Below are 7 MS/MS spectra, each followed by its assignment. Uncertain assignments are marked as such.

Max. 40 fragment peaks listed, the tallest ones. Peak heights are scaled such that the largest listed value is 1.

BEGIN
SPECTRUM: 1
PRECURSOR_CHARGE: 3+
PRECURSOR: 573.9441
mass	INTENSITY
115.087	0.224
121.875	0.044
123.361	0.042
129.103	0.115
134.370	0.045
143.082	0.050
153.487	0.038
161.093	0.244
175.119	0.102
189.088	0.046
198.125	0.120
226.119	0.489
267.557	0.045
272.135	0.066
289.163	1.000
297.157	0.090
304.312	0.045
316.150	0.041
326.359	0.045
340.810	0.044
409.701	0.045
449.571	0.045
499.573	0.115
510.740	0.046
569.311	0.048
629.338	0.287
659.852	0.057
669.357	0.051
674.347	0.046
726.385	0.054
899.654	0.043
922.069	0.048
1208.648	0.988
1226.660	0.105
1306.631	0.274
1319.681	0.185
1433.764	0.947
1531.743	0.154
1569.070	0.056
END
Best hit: TSPQAS[Phospho]PVRSPKDNR
Probability: 55%
Other candidates: TSPQASPVRS[Phospho]PKDNR (prob. 35%)
Observed mass: 1718.810 Da
Fragment matches for the first candidate:
161.09: a2
175.12: y1
189.09: b2
198.13: int(PQ-CO)
226.12: int(PQ)
272.14: y2-NH3
289.16: y2
297.16: int(PQA)
569.31: y10-H3PO4(2+)
629.34: y5
1208.65: y11-H3PO4
1306.63: y11
1433.76: y13-H3PO4
1531.74: y13

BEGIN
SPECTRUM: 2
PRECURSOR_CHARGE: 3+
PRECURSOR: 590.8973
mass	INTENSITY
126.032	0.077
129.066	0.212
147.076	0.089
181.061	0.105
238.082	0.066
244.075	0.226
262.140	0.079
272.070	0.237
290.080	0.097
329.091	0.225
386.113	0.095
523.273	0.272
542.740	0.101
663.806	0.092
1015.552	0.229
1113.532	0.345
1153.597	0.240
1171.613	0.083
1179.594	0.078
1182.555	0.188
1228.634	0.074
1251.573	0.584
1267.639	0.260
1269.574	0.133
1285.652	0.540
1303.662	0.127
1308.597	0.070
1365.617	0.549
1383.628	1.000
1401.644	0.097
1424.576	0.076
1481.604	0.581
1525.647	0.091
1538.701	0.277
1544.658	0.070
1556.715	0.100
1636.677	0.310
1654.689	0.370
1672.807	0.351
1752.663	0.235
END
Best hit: EC[Carbamidomethyl]GGSS[Phospho]PLRGS[Phospho]PHNR
Probability: 85%
Other candidates: something else (prob. 15%)
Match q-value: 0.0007 | Observed mass: 1769.670 Da | Order taken from the database: E1-C2, G4-S6, P7-S11, P12-R15
Fragment matches:
262.14: y4(2+)
272.07: b2-H2O
290.08: b2
329.09: b3-H2O
386.11: b4-H2O
523.27: y4
663.81: y12-H3PO4(2+)
1015.55: y9-H3PO4
1113.53: y9
1182.56: y10-H3PO4
1269.57: y11-H3PO4
1383.63: y13-H3PO4
1424.58: y12
1481.60: y13

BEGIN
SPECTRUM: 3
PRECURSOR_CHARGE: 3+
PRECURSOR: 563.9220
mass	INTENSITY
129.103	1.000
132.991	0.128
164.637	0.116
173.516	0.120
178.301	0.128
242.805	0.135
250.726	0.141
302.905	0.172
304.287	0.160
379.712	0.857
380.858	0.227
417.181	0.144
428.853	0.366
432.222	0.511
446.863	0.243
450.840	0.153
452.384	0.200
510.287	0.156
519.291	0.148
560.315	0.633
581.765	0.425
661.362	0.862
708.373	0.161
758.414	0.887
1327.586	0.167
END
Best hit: KSM[Oxidation]SLS[Phospho]SDPTKQER
Probability: 25%
Other candidates: KS[Phospho]M[Oxidation]SLSSDPTKQER (prob. 25%); KSM[Oxidation]S[Phospho]LSSDPTKQER (prob. 20%); KSM[Oxidation]SLSS[Phospho]DPTKQER (prob. 15%)
Observed mass: 1688.744 Da
Fragment matches for the first candidate:
379.71: y6(2+)
432.22: y3
560.32: y4
661.36: y5
758.41: y6
1327.59: y11

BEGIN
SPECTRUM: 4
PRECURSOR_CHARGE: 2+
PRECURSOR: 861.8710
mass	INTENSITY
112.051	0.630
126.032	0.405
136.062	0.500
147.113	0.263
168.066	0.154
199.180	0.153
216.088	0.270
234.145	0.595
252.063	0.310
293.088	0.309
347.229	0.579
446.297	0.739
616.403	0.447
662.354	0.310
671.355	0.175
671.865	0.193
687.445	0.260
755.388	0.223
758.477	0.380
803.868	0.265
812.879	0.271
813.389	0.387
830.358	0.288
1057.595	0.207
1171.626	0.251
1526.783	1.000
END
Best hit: ANS[Phospho]TNS[Phospho]TEAAGIVLSK
Probability: 65%
Other candidates: ANST[Phospho]NS[Phospho]TEAAGIVLSK (prob. 20%); ANS[Phospho]TNST[Phospho]EAAGIVLSK (prob. 5%)
Observed mass: 1721.727 Da
Fragment matches for the first candidate:
147.11: y1
234.15: y2
347.23: y3
446.30: y4
616.40: y6
687.45: y7
758.48: y8
812.88: precursor-H3PO4(2+)
1057.60: y11-H3PO4
1171.63: y12-H3PO4

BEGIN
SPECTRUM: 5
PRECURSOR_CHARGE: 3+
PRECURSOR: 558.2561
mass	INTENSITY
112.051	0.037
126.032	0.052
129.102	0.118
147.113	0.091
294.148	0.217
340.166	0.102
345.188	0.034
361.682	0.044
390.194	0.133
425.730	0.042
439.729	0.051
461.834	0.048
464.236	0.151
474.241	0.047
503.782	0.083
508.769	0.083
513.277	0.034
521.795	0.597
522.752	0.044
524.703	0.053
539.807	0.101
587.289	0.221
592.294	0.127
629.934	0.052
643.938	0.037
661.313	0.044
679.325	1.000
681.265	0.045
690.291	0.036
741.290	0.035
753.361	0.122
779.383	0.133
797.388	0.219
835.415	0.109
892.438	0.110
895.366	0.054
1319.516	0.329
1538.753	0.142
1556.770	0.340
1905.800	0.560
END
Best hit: TSRPAT[Phospho]SGGVSQSTEK
Probability: 50%
Other candidates: TSRPATS[Phospho]GGVSQSTEK (prob. 50%)
Observed mass: 1671.746 Da
Fragment matches for the first candidate:
129.10: y1-H2O
147.11: y1
340.17: y6(2+)
345.19: b3
464.24: y4
513.28: b5
592.29: y5
661.31: y6-H2O
679.33: y6
797.39: b9-H3PO4
835.42: y8
892.44: y9
895.37: b9

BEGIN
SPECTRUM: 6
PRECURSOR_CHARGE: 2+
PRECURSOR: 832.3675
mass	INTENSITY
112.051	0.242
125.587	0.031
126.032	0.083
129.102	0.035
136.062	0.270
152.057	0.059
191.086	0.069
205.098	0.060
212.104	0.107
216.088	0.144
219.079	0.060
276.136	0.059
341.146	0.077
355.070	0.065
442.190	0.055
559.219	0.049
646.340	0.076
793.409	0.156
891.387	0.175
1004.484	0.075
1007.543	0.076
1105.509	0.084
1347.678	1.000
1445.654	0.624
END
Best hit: MSPNETLFLESTS[Phospho]K
Probability: 40%
Other candidates: MSPNETLFLES[Phospho]TSK (prob. 40%); MSPNETLFLEST[Phospho]SK (prob. 15%)
Observed mass: 1662.720 Da
Fragment matches for the first candidate:
129.10: y1-H2O
191.09: a2
212.10: int(PN)
219.08: b2
341.15: int(PNE)
442.19: int(PNET)
559.22: b5
646.34: y6-H3PO4
793.41: y7-H3PO4
891.39: y7
1004.48: y8
1007.54: y9-H3PO4
1105.51: y9
1347.68: y12-H3PO4
1445.65: y12

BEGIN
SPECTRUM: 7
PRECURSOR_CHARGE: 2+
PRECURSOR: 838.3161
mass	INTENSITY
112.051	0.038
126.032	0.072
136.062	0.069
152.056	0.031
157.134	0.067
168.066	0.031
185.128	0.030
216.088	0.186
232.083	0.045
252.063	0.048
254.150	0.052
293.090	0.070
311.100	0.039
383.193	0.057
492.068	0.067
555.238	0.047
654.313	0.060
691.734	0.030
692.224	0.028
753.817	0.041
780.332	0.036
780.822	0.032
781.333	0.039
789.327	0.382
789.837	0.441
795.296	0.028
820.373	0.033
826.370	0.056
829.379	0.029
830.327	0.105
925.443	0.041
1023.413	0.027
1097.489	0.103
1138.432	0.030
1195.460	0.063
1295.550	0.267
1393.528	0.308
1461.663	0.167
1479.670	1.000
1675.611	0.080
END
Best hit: AIS[Phospho]EGDVESQS[Phospho]HEK
Probability: 55%
Other candidates: AIS[Phospho]EGDVES[Phospho]QSHEK (prob. 40%)
Observed mass: 1674.618 Da
Fragment matches for the first candidate:
157.13: a2
185.13: b2
254.15: b3-H3PO4
383.19: b4-H3PO4
555.24: b6-H3PO4
654.31: b7-H3PO4
691.73: b12-H2O(2+)
692.22: b12-NH3(2+)
789.33: precursor-H3PO4(2+)
795.30: y6
826.37: y7-H3PO4
925.44: y8-H3PO4
1023.41: y8
1097.49: y10-H3PO4
1138.43: y9
1195.46: y10
1393.53: y12-H3PO4
1675.61: precursor

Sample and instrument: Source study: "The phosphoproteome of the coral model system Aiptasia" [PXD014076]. The sample was prepared from Exaiptasia diaphana. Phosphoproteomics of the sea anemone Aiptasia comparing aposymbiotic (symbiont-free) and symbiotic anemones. Digestion enzyme: trypsin. Processing: isotope clusters collapsed and converted to charge 1; other peaks left as measured.